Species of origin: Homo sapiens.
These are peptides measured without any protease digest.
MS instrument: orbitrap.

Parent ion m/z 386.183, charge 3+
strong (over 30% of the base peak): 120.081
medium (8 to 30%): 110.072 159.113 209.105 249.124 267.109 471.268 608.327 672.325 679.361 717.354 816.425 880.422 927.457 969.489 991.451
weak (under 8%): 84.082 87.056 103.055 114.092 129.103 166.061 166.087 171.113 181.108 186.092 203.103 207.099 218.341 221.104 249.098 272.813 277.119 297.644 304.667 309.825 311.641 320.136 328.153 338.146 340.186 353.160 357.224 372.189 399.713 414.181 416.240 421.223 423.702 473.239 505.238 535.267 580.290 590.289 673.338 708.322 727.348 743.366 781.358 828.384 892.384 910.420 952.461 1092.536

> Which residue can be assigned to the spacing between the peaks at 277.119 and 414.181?
The distance between the peaks is 137.062, which fits the residue mass of histidine (H), 137.059.

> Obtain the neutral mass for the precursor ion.
1155.527 Da, where the mass equals 3 times (m/z − 1.00728).

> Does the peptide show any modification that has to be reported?
Reportable modification: yes; oxidation on M7.

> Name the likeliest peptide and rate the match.
- FEHAHNM(ox)RV | 0.99

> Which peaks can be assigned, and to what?
y3 +M(ox)RV	421.223
y4 +N	535.267
y5 +H	672.325
y6 +A	743.366
y6 2+	372.189
y7 +H	880.422
y8 2+ +E	505.238
b2 +FE	277.119
b3 +H	414.181
b5 2+ +AH	311.641
y3-CH4SO	357.224
y4-CH4SO	471.268
y5-CH4SO	608.327
y5-NH3 2+	328.153
y6-CH4SO	679.361
y6-CH4SO 2+	340.186
y7-CH4SO	816.425
y8-H2O	991.451
y8-CH4SO 2+	473.239
a2	249.124
int HA-CO	181.108
int HA	209.105
int EH-H2O	249.098
int EH	267.109
int EHA-H2O	320.136
int EHA	338.146
immonium N	87.056
immonium H	110.072
immonium F	120.081

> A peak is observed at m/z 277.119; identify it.
The peak at m/z 277.119 is assigned to b2, which represents the first 2 residues (FE), charge 1+.

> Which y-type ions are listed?
y3, y4, y5, y6, y7 and y8.

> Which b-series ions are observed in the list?
b2, b3 and b5.

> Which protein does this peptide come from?
Elongation factor 2 (EEF2, P13639), residues 488 to 496.